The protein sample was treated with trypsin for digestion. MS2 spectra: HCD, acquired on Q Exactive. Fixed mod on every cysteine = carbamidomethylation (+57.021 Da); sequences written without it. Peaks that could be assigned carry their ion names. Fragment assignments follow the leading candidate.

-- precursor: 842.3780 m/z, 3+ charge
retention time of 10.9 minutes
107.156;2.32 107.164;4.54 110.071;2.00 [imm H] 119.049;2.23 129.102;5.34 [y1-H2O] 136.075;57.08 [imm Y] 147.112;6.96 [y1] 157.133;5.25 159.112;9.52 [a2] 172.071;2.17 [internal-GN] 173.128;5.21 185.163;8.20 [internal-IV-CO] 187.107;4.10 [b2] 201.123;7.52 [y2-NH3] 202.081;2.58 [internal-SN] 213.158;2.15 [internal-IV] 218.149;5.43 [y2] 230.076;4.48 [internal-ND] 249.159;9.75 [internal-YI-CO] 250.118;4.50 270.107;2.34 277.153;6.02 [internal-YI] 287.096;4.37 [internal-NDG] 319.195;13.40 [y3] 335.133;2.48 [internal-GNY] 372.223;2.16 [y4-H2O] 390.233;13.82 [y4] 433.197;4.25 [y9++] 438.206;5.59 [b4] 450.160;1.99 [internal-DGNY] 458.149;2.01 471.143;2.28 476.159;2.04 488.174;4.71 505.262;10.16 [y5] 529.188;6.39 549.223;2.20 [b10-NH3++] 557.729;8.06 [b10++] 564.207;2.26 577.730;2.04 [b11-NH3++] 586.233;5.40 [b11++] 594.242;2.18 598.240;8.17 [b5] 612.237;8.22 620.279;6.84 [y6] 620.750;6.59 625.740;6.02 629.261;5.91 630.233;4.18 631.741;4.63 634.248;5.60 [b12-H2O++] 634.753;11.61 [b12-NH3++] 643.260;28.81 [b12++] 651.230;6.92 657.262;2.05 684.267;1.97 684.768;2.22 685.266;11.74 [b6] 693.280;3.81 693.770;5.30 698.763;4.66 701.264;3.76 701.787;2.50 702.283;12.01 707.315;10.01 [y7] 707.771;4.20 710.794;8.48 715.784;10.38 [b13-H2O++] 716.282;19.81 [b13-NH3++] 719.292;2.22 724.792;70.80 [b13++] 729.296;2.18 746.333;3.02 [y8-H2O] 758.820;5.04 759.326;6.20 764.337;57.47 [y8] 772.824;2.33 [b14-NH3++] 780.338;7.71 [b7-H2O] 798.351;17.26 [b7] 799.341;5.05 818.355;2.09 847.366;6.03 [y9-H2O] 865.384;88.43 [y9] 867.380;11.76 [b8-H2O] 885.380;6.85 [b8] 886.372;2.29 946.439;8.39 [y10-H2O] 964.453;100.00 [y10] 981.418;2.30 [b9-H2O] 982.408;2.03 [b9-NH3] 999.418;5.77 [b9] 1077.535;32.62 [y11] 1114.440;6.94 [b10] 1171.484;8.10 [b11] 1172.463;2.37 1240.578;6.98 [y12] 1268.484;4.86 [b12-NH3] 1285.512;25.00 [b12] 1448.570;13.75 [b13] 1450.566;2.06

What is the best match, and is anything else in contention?
SVNHCSLSNDGNYIVTGSDDATAK
How sure: very high, 99%

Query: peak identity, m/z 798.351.
m/z 798.351 is b7: the first 7 residues (SVNHCSL), charge 1+.

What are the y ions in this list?
y1, y2, y3, y4, y5, y6, y7, y8, y9, y10, y11 and y12.

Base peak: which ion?
m/z 964.453 is identified as y10, representing the last 10 residues (VTGSDDATAK), charge 1+.